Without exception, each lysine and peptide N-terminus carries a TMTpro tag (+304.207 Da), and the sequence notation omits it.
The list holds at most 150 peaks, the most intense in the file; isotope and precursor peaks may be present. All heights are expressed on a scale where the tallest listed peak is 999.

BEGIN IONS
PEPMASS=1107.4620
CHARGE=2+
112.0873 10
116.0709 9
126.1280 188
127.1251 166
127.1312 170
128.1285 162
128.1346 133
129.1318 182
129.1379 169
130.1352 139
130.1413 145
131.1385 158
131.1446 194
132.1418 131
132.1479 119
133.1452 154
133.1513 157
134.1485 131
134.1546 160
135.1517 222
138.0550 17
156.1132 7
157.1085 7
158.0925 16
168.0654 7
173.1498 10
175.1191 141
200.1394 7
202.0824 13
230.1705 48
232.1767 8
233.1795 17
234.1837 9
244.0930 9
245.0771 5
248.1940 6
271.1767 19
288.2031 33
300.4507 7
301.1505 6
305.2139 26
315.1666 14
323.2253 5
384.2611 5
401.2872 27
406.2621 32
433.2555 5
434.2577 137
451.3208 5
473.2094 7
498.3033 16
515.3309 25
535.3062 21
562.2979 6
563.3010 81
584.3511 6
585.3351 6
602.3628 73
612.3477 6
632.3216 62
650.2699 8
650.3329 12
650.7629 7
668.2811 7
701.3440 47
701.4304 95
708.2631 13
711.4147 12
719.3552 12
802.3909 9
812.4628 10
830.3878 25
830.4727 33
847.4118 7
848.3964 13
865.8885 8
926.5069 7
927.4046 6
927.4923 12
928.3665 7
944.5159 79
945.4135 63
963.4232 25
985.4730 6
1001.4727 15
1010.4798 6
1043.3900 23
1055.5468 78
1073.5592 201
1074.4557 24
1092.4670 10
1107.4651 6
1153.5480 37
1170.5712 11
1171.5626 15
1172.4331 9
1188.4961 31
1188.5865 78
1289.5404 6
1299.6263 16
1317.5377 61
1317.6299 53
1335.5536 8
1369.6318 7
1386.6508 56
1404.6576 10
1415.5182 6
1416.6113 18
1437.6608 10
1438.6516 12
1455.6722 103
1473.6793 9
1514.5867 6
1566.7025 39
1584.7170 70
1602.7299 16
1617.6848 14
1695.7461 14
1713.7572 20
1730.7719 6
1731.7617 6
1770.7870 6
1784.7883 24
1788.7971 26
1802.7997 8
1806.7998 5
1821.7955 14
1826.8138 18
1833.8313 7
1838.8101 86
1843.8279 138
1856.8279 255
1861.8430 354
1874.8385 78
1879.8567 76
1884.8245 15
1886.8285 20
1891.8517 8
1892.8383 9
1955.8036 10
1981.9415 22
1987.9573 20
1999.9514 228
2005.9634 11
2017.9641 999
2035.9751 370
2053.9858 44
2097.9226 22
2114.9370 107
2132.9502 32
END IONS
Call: EES(ph)S(ph)EDENEVSNILR
Reliability: 0.99
Mods: phosphorylation on S3 and phosphorylation on S4
Monoisotopic mass: 2212.9099 Da
Error: -0.2 ppm
Explained intensity: 52%
Bond coverage: 13 of 14
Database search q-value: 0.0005
Protein: OTU domain-containing protein 4 (OTUD4, Q01804)
Species: Homo sapiens
Measured neutral mass: 2212.909 Da
Fragment matches: 112.0873 [immonium R-NH3], 126.1280 [reporter], 127.1251 [reporter], 127.1312 [reporter], 128.1285 [reporter], 128.1346 [reporter], 129.1318 [reporter], 129.1379 [reporter], 130.1352 [reporter], 130.1413 [reporter], 131.1385 [reporter], 131.1446 [reporter], 132.1418 [reporter], 132.1479 [reporter], 133.1452 [reporter], 133.1513 [reporter], 134.1485 [reporter], 134.1546 [reporter], 135.1517 [reporter], 157.1085 [y1-H2O], 158.0925 [y1-NH3], 175.1191 [y1], 271.1767 [y2-NH3], 288.2031 [y2], 301.1505 [internal-VSN], 305.2139 [tag ion], 315.1666 [internal-SNI], 384.2611 [y3-NH3], 401.2872 [y3], 406.2621 [a1], 434.2577 [b1], 498.3033 [y4-NH3], 515.3309 [y4], 535.3062 [a2], 563.3010 [b2], 584.3511 [y5-H2O], 585.3351 [y5-NH3], 602.3628 [y5], 632.3216 [b3-H3PO4], 701.4304 [y6], 812.4628 [y7-H2O], 830.4727 [y7], 926.5069 [y8-H2O], 927.4923 [y8-NH3], 928.3665 [b5-H3PO4], 944.5159 [y8], 1043.3900 [b6-H3PO4], 1055.5468 [y9-H2O], 1073.5592 [y9], 1107.4651 [p++], 1170.5712 [y10-H2O], 1171.5626 [y10-NH3], 1172.4331 [b7-H3PO4], 1188.5865 [y10], 1299.6263 [y11-H2O], 1317.6299 [y11], 1386.6508 [y12-H3PO4], 1415.5182 [b9-H3PO4], 1514.5867 [b10-H3PO4]

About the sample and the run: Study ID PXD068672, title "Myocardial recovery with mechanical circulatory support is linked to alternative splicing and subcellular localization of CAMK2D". The specimen is from Homo sapiens. Conditions of this sample: material: left ventricular myocardium. The protein sample was treated with trypsin for digestion. Which instrument? Q Exactive HF-X. Fragment m/z values are singly charged equivalents where a charge could be assigned, and as recorded otherwise.